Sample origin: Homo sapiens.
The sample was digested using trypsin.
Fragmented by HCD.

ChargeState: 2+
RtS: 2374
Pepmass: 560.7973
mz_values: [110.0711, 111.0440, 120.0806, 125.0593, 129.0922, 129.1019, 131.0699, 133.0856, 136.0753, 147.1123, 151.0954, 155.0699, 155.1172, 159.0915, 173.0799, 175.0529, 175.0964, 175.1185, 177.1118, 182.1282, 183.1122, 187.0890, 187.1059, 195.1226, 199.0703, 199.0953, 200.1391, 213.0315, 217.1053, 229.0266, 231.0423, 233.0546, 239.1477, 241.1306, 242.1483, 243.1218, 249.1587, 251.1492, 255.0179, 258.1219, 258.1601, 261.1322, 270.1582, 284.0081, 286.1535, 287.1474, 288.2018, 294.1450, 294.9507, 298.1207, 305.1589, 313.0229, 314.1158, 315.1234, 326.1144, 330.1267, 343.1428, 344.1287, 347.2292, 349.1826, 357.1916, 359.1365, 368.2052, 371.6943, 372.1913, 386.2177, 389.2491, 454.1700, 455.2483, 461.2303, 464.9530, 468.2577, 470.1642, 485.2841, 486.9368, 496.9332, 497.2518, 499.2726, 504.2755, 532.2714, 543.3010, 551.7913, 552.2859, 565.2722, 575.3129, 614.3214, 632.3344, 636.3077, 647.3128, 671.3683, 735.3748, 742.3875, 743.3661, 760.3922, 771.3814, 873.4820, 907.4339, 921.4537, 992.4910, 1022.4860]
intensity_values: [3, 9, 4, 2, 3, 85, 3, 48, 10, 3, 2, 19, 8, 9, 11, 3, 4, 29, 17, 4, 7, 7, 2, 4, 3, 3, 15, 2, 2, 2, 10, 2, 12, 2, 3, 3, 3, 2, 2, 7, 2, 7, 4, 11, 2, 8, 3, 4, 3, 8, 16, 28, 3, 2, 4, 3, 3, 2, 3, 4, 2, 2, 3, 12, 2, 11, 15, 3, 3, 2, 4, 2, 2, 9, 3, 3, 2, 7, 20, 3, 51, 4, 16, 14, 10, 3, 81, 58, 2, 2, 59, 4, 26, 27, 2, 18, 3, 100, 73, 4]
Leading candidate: KAWVANFER
Estimated probability: 0.99
Other contenders: n/a
Modifications: none
Chemical formula: C52H77N15O13
Monoisotopic mass: 1119.5825 Da
Mass error: -2.2 ppm
Intensity explained: 37%
Bond coverage: 6 of 8
Organism: Homo sapiens
Residues the ladder does not order: N6-E8
Fragment matches:
- 175.1185: y1
- 565.2722: y4
- 636.3077: y5
- 735.3748: y6
- 921.4537: y7
- 461.2303: y7++
- 992.4910: y8
- 200.1391: b2
- 386.2177: b3
- 485.2841: b4
- 286.1535: y2-H2O
- 182.1282: b2-H2O
- 183.1122: b2-NH3
- 368.2052: b3-H2O
- 468.2577: b4-NH3
- 551.7913: prec-H2O++
- 552.2859: prec-NH3++
- 357.1916: int(AWV)
- 120.0806: imm(F)
- 159.0915: imm(W)